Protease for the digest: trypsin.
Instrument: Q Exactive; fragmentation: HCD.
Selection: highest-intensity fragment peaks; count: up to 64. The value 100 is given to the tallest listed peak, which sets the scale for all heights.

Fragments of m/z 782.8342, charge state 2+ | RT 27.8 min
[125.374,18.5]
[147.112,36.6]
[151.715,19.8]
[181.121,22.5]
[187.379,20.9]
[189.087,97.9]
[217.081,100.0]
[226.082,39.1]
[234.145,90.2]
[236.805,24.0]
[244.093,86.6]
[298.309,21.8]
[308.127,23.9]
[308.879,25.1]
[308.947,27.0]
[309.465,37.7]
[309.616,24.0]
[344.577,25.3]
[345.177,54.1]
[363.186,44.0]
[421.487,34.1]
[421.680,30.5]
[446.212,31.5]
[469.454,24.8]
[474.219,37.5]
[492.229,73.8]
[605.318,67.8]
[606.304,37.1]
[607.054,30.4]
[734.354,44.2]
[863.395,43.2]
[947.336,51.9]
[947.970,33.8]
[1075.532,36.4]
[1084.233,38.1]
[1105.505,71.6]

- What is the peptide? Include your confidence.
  {"SENENQEQ[+0.9840]IEESK": 0.98}

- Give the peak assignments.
  147.112 y1 | 189.087 a2 | 217.081 b2 | 226.082 internal EN-H2O | 234.145 y2 | 244.093 internal EN | 345.177 y3-H2O | 363.186 y3 | 474.219 y4-H2O | 492.229 y4 | 605.318 y5 | 734.354 y6 | 863.395 y7 | 1105.505 y9

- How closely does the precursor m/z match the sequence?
  m/z calculated: 782.8341. Resulting error: +0.1 ppm.